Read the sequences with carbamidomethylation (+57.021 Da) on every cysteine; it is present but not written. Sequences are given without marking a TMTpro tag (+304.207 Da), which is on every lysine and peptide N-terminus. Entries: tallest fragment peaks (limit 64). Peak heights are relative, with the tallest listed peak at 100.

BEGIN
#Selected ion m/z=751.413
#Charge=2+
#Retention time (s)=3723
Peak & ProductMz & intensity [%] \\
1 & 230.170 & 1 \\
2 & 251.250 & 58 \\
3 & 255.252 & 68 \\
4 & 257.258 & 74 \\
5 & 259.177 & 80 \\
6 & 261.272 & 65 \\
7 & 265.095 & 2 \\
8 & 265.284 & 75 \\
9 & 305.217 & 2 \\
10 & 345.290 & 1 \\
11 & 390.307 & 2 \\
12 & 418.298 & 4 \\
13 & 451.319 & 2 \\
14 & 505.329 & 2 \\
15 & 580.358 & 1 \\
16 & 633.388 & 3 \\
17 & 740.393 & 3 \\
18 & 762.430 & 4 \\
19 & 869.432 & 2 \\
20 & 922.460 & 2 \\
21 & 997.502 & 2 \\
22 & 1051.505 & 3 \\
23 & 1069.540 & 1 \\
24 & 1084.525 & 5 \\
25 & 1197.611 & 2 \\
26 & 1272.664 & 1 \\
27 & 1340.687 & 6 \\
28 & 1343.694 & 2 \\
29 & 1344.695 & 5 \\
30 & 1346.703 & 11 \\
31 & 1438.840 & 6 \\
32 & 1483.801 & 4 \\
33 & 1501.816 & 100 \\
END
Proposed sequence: LSQECEK - fairly confident
Chemical formula: C51[13C]14H110N12[15N]4O21S
Calculated mass: 1500.8103 Da
Matched intensity: 22%
Bonds covered: 6 of 6
Order taken from the database: none
Fragment matches:
y(1): 451.32
y(2): 580.36
y(3): 740.39
y(4): 869.43
y(6): 1084.53
b(1): 418.30
b(2): 505.33
b(3): 633.39
b(4): 762.43
b(5): 922.46
b(6): 1051.51
a(1): 390.31
precursor: 1501.82

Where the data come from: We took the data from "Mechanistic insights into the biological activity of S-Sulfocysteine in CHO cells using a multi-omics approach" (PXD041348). The origin of the sample is Cricetulus griseus. Proteins were cut into peptides with trypsin. MS instrument: timsTOF Pro.